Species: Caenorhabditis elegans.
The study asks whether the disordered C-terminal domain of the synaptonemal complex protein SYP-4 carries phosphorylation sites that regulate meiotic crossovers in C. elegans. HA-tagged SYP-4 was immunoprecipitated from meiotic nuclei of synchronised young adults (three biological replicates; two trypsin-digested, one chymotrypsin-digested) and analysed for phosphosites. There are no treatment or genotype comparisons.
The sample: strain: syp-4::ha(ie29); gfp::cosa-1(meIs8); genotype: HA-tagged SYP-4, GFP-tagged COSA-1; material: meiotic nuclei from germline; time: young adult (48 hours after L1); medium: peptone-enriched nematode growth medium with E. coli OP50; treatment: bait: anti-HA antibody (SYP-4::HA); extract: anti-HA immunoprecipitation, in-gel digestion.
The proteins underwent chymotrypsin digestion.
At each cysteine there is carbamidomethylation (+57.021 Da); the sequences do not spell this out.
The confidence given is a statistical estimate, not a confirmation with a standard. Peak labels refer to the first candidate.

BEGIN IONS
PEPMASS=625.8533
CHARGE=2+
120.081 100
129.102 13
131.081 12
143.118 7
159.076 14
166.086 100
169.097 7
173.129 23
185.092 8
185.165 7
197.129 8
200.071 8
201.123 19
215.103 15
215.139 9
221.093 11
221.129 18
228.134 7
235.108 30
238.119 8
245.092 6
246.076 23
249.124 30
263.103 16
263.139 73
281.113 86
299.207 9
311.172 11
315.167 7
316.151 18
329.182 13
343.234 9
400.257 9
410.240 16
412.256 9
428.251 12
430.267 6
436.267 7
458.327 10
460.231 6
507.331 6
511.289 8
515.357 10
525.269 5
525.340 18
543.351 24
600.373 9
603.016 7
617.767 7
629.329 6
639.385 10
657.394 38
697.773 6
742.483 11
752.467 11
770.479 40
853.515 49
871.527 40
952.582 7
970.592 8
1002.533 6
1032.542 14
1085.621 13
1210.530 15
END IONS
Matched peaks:
y1 +F 166.086
y2 +D 281.113
b3 +KTI 343.234
b4 +S 430.267
b5 +I 543.351
b6 +G 600.373
b7 +G 657.394
b8 +I 770.479
b9 +T 871.527
b9^2+ 436.267
b10 +V 970.592
b11 +D 1085.621
y2-H2O 263.103
b4-H2O 412.256
b5-H2O 525.340
b7-H2O 639.385
b8-H2O 752.467
b9-H2O 853.515
b10-H2O 952.582
a5 515.357
a8 742.483
int IS-CO 173.129
int TI-H2O 197.129
int IS 201.123
int VD 215.103
int TI 215.139
int IGG 228.134
int SIGG 315.167
int TVD 316.151
int GGIT 329.182
imm F 120.081
Assignment: KTISIGGITVDF
Confidence: confident, 99%
Other contenders: n/a
Mods: none; Elemental formula: C57H95N13O18; Calculated monoisotopic mass: 1249.6918 Da; Precursor error: +0.2 ppm; Intensity explained: 63%; Backbone bonds with an ion: 9 of 11; Protein match: UDP-glucuronosyltransferase (ugt-26, H2KYQ0); Protein's organism: Caenorhabditis elegans; Residues the ladder does not order: K1-I3